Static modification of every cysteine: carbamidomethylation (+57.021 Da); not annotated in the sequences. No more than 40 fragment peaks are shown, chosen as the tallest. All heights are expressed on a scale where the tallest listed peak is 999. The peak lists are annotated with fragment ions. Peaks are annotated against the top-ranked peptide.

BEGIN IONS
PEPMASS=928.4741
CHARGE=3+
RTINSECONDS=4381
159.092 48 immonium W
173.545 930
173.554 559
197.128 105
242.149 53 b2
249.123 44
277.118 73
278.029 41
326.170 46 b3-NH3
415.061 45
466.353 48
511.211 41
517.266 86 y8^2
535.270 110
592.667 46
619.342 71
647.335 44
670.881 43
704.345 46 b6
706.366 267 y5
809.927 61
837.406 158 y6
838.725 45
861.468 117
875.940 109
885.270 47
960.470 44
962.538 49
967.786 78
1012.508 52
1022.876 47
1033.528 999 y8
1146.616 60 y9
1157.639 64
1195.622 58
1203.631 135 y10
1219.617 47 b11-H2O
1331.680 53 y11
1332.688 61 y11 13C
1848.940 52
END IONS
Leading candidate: QLTMMVAFTTITNQGLPVMPTFWR
Confidence in the match: very likely, 90%
PTMs: none | Chemical formula: C127H199N31O33S3 | Explained intensity: 41% | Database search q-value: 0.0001 | Protein match: Myb-binding protein 1A (Mybbp1a, Q7TPV4) | Position in protein: 368-391 | Taxon: Mus musculus | Precursor neutral mass: 2782.400 Da | Order not fixed by the main ion series: Q1-L2, T3-V6, A7-N13, P17-V18, P20-R24

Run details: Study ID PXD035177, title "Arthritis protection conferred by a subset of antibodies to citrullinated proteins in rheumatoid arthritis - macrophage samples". Taxonomy: Mus musculus. Experimental condition: material: macrophage protein extract; treatment: LPS stimulation overnight; dose: 500 ng/ml LPS; extract: immunoprecipitation with biotinylated monoclonal antibody. Proteolysis: trypsin. Data were collected with HCD fragmentation on Orbitrap Fusion Lumos.